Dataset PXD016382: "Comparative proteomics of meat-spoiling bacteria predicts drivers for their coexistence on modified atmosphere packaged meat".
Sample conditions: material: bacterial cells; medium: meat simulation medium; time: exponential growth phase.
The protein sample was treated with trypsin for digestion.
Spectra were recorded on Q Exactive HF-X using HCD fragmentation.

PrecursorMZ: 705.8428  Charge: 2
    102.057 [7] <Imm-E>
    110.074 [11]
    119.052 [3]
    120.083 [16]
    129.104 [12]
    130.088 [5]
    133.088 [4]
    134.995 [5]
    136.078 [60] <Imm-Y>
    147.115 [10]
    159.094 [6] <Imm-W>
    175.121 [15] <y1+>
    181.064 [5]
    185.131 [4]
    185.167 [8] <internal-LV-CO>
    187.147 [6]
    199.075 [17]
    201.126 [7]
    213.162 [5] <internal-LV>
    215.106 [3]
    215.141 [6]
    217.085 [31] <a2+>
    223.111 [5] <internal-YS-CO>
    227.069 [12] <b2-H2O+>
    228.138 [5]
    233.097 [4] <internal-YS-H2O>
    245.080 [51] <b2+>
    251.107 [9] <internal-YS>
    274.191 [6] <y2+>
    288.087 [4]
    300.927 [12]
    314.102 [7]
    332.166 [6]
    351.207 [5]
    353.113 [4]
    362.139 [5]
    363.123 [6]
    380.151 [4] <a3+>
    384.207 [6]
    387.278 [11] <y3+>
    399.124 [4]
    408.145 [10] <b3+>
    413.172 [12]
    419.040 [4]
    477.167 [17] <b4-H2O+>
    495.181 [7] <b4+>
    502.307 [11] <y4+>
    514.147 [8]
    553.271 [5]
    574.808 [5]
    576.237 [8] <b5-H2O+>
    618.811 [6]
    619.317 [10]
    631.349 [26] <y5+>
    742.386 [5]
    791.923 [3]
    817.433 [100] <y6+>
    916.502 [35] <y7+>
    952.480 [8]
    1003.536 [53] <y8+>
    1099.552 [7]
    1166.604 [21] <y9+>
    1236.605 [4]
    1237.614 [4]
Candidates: {"N(+0.98)EYSVWEDLVR": 0.99}
Modifications: deamidation on N1
Bond coverage: 9 of 10
Neutral mass: 1409.671 Da